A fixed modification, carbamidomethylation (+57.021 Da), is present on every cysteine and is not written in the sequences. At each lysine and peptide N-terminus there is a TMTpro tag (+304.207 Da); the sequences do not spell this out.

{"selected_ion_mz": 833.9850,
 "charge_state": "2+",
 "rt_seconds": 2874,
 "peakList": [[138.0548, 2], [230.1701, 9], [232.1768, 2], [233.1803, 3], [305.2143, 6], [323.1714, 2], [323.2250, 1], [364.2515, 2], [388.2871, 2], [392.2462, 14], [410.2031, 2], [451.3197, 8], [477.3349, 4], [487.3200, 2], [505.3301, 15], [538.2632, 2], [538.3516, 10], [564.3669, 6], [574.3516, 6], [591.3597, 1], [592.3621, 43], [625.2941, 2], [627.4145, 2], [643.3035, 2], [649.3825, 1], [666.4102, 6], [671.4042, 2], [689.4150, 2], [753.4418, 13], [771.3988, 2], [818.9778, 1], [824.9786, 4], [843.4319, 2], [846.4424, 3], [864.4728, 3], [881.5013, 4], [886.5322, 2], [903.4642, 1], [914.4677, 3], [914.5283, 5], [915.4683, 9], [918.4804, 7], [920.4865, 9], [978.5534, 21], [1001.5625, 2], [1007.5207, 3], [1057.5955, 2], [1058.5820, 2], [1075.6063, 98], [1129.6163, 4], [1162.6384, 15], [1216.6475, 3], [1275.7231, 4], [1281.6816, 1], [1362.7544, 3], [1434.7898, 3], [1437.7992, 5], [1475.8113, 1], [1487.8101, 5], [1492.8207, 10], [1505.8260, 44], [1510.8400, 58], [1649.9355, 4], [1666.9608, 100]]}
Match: SLSPPQSQSK, 99%
Intensity explained: 68%
Bonds covered: 9 of 9
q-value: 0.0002
Source protein: BAR/IMD domain-containing adapter protein 2 (Baiap2, Q6GMN2)
Neutral mass: 1665.955 Da
Order not fixed by the main ion series: none
What each peak is:
| m/z | ion |
|---|---|
| 305.2143 | cleaved tag |
| 323.1714 | internal PPQ |
| 364.2515 | a1 |
| 392.2462 | b1 |
| 410.2031 | internal SPPQ |
| 451.3197 | y1 |
| 477.3349 | a2 |
| 487.3200 | b2-H2O |
| 505.3301 | b2 |
| 538.2632 | internal PPQSQ |
| 538.3516 | y2 |
| 564.3669 | a3 |
| 574.3516 | b3-H2O |
| 592.3621 | b3 |
| 625.2941 | internal PPQSQS |
| 649.3825 | y3-NH3 |
| 666.4102 | y3 |
| 671.4042 | b4-H2O |
| 689.4150 | b4 |
| 753.4418 | y4 |
| 824.9786 | parent-H2O++ |
| 864.4728 | y5-NH3 |
| 881.5013 | y5 |
| 886.5322 | a6 |
| 914.5283 | b6 |
| 978.5534 | y6 |
| 1001.5625 | b7 |
| 1057.5955 | y7-H2O |
| 1058.5820 | y7-NH3 |
| 1075.6063 | y7 |
| 1129.6163 | b8 |
| 1162.6384 | y8 |
| 1216.6475 | b9 |
| 1275.7231 | y9 |
| 1666.9608 | parent |

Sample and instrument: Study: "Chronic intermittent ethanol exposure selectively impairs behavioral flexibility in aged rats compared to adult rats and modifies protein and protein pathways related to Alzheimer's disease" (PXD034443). Biological source: Rattus norvegicus. Sample details: material: hippocampus; time: young adult (8 weeks old at start); tmt mix: ethanol gavage and water gavage rats; fraction: 8. Proteins were proteolysed with trypsin. Data acquired on Q Exactive HF.